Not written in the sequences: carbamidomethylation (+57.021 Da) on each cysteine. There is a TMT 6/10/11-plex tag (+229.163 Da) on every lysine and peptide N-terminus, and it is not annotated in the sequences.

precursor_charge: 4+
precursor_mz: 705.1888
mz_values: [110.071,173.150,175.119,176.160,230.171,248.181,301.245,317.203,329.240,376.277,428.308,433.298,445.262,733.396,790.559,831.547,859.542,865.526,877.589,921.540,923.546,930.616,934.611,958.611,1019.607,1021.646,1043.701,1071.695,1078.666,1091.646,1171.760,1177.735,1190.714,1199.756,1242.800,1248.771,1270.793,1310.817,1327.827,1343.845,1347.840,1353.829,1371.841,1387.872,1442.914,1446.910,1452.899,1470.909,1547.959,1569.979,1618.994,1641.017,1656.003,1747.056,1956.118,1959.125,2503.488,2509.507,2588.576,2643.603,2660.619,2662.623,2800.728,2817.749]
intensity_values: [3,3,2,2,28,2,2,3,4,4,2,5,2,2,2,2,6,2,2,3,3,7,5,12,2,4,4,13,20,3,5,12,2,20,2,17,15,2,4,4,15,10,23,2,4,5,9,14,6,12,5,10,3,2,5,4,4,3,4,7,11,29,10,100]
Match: SQGKVLQATVVAVGSGSKGK [0.99]
Elemental formula: C113[13C]16H225N29[15N]4O35; Precursor error: +0.1 ppm; Intensity explained: 77%; Cleavages seen: 18 of 19; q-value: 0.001; Protein: 10 kDa heat shock protein, mitochondrial (HSPE1, P61604); Taxon: Homo sapiens; Precursor neutral mass: 2816.726 Da
Fragment ions: {"p": 2817.749, "whole tag": 230.171, "b9": 1371.841, "b7": 1199.756, "y7": 1078.666, "y9": 1248.771, "b8": 1270.793, "y10": 1347.840, "b10": 1470.909, "b6": 1071.695, "b11": 1569.979, "b5": 958.611, "y8": 1177.735, "b12": 1641.017, "b9-H2O": 1353.829, "b10-H2O": 1452.899, "a5": 930.616, "b4": 859.542, "y12": 1547.959, "y11": 1446.910, "y2": 433.298, "y5": 934.611, "y13": 1618.994, "a7": 1171.760, "y1": 376.277, "y6": 1021.646, "a9": 1343.845, "a10": 1442.914, "a6": 1043.701, "b1": 317.203, "y4": 877.589, "y14": 1747.056, "a4": 831.547, "y3": 790.559, "a8": 1242.800, "b2": 445.262}

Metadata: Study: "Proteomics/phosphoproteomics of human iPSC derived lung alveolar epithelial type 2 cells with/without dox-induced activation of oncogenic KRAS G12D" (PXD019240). Sample organism: Homo sapiens. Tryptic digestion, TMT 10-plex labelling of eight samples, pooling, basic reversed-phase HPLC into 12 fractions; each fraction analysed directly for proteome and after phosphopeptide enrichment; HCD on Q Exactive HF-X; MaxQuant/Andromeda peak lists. Sample details: strain: iPSC line with NKX2-1 GFP and SFTPC tdTomato reporters; material: iPSC-derived alveolar epithelial type 2 cells; genotype: doxycycline-inducible KRAS G12D in AAVS1; extract: whole proteome; tmt mix: doxycycline vs vehicle. Cleaved with trypsin. Mass spectrometer: Q Exactive HF-X. Note that fragments of known charge are reported as if singly charged.